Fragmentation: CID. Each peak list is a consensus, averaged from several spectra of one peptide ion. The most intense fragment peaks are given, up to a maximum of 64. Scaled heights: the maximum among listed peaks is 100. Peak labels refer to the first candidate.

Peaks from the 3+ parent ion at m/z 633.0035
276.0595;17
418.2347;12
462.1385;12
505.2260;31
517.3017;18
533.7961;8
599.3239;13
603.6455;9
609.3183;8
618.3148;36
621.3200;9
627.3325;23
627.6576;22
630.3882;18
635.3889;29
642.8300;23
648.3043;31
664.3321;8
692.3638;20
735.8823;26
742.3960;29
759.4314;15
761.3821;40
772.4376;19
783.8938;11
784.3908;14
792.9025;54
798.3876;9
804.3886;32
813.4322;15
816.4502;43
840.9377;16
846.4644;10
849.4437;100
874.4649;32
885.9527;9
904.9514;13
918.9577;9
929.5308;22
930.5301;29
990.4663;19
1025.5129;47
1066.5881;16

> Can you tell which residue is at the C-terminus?
It is arginine (R).

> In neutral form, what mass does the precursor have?
Neutral mass: 1895.989 Da; formula: (m/z − 1.00728) × 3.

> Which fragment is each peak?
418.2347 y4, 517.3017 y5, 630.3882 y6, 759.4314 y7, 816.4502 y8, 929.5308 y9, 1066.5881 y10, 533.7961 y10++, 599.3239 y11++, 642.8300 y12++, 692.3638 y13++, 735.8823 y14++, 792.9025 y15++, 849.4437 y16++, 609.3183 y17+++, 742.3960 y7-NH3, 783.8938 y15-H2O++, 784.3908 y15-NH3++, 840.9377 y16-NH3++, 904.9514 y17-NH3++, 627.3325 prec-NH3+++, 627.6576 prec-NH3+++ isotope

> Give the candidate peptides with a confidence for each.
AQLNSVSMHLGEIVATAR, very strong, 99%